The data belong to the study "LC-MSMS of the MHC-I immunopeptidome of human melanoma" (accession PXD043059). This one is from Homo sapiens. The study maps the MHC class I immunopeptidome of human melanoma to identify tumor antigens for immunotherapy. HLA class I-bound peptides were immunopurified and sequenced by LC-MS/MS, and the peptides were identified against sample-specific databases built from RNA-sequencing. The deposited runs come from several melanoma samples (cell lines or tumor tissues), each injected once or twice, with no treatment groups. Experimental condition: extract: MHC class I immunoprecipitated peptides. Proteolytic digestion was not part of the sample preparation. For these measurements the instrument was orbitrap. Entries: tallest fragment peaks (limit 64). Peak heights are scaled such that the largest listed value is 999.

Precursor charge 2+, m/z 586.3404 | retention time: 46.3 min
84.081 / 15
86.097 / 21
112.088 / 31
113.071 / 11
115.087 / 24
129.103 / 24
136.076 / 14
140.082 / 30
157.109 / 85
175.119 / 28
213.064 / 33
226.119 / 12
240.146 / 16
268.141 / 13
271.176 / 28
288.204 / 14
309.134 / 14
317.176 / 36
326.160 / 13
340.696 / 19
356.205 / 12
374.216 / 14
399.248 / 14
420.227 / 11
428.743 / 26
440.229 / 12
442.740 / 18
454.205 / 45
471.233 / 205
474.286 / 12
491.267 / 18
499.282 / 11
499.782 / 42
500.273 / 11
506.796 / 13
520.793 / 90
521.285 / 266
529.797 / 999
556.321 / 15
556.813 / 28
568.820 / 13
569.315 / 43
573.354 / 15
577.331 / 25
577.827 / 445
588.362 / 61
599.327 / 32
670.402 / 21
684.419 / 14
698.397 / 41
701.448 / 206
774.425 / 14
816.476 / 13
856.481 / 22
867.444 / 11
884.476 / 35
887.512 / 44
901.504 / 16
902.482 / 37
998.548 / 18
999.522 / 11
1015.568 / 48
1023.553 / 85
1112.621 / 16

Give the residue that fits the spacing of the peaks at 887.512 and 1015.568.
Difference 128.056, in line with glutamine (Q) (residue mass 128.059).

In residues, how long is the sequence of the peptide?
Length: 9 residues.

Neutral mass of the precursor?
Computed: 1170.666 Da. Method: (m/z − 1.00728) × 2.

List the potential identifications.
RQADKVWRL
Match confidence: confident, 99%
Other possibilities: nothing close

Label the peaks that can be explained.
| m/z | ion |
|---|---|
| 577.83 | prec-17^2 |
| 701.45 | y(5) |
| 471.23 | b(4) |
| 520.79 | b(8)^2 |
| 1023.55 | b(8)-17 |
| 1015.57 | y(8) |
| 454.21 | b(4)-17 |
| 887.51 | y(7) |
| 698.40 | b(6) |
| 884.48 | b(7) |
| 599.33 | b(5) |
| 112.09 | immonium R-17 |
| 271.18 | y(2)-17 |
| 577.33 | prec-18^2 |
| 856.48 | a(7) |
| 86.10 | immonium L/I |
| 670.40 | a(6) |
| 340.70 | b(6)-18^2 |
| 442.74 | b(7)^2 |
| 998.55 | y(8)-17 |
| 573.35 | y(4) |
| 84.08 | immonium K-17 |
| 556.32 | y(4)-17 |
| 288.20 | y(2) |
| 684.42 | y(5)-17 |
| 816.48 | y(6) |
| 268.14 | b(2)-17 |
| 474.29 | y(3) |
| 356.21 | b(3) |
| 867.44 | b(7)-17 |
| 499.28 | y(8)-18^2 |

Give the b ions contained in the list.
b3, b4, b5, b6, b7 and b8.

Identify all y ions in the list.
y2, y3, y4, y5, y6, y7 and y8.

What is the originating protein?
Nuclear factor 1 X-type (NFIX, Q14938), residues 121 to 129; number of other genes with the same peptide: 3.